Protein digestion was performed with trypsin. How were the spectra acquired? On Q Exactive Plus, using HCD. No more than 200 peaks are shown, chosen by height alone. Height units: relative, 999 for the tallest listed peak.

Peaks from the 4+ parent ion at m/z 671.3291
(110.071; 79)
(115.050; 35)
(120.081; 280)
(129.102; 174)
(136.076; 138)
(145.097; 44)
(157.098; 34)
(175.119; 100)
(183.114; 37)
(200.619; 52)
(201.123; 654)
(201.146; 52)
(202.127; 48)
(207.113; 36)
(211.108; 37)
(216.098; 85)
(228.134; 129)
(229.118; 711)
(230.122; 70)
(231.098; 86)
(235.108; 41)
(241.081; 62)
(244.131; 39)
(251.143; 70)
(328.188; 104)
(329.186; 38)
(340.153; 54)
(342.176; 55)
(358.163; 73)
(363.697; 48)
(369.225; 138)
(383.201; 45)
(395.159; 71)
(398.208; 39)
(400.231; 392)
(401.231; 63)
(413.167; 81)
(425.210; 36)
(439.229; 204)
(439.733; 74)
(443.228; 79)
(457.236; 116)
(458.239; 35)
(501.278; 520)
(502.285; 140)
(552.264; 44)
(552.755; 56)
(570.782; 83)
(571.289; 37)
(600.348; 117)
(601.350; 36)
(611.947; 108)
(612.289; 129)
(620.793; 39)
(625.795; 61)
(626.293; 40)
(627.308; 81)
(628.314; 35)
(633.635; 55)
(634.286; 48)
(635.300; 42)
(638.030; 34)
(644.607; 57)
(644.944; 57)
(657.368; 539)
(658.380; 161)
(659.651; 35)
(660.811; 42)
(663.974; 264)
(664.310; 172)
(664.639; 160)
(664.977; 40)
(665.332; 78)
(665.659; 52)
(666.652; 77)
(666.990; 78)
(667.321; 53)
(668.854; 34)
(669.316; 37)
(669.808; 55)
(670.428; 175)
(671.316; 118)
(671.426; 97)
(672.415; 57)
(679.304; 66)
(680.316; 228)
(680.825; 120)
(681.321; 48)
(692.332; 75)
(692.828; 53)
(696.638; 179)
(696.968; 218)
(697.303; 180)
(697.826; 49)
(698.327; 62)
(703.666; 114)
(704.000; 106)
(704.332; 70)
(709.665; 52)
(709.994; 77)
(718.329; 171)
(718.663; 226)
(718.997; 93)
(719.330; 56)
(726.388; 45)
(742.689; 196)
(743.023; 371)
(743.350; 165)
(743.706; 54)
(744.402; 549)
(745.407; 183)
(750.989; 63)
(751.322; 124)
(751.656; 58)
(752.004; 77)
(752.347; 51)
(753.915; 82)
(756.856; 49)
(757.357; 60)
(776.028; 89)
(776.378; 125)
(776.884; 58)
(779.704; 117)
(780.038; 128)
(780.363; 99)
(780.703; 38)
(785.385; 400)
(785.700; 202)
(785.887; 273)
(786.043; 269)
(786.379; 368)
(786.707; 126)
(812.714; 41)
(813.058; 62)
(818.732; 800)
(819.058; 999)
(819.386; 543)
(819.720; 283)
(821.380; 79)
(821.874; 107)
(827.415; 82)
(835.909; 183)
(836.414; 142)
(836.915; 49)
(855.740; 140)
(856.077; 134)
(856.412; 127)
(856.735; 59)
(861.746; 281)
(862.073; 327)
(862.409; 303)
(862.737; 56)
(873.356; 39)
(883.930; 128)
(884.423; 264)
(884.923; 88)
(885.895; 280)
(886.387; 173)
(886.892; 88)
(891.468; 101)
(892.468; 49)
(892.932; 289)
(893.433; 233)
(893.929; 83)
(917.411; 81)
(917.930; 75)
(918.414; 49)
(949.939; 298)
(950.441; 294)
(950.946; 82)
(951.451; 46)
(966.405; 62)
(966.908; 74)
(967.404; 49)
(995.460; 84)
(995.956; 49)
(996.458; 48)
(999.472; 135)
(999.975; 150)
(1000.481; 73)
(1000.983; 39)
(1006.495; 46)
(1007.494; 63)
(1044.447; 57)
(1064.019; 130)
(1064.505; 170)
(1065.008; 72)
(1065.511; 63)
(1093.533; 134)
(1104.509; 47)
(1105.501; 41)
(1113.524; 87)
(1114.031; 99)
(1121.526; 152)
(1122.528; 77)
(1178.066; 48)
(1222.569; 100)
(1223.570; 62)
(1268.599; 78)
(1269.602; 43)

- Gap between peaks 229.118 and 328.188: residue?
  A residue mass of 99.068, that of valine (V), matches the observed gap of 99.070.

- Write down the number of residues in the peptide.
  It has 22 residues.

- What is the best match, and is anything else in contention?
  1. VEVEVEVKEEENEIREDEEPPR, 90%

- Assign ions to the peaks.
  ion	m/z
y1	175.12
a2	201.12
a2 isotope	202.13
b2-H2O	211.11
b2	229.12
b2 isotope	230.12
b3	328.19
internal EVE-H2O	340.15
internal EVE	358.16
y3	369.23
b4	457.24
b4 isotope	458.24
y9++	570.78
y9++ isotope	571.29
y5	627.31
y5 isotope	628.31
y15+++	633.64
y10++	635.30
y16+++	666.65
y16+++ isotope	666.99
y16+++ 2nd isotope	667.32
y11++	692.33
y11++ isotope	692.83
b12-H2O++	698.33
y17+++	709.67
y17+++ isotope	709.99
y18+++	742.69
y18+++ isotope	743.02
y12++	756.86
y12++ isotope	757.36
y19+++	785.70
y20+++	818.73
y13++	821.38
y21+++	861.75
y21+++ isotope	862.07
y21+++ 2nd isotope	862.41
y21+++ 3rd isotope	862.74
y14++	885.90
y15++	949.94
y15++ isotope	950.44
y15++ 2nd isotope	950.95
y15++ 3rd isotope	951.45
y16++	999.47
y16++ isotope	999.98
y16++ 2nd isotope	1000.48
y16++ 3rd isotope	1000.98
y18-H2O++	1104.51
y18++	1113.52
y18++ isotope	1114.03
y19++	1178.07

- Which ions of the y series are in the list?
  y1, y3, y5, y9, y10, y11, y12, y13, y14, y15, y16, y17, y18, y19, y20 and y21.

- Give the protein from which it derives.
  E3 ubiquitin-protein ligase ZFP91 (ZFP91, Q96JP5), residues 264 to 285.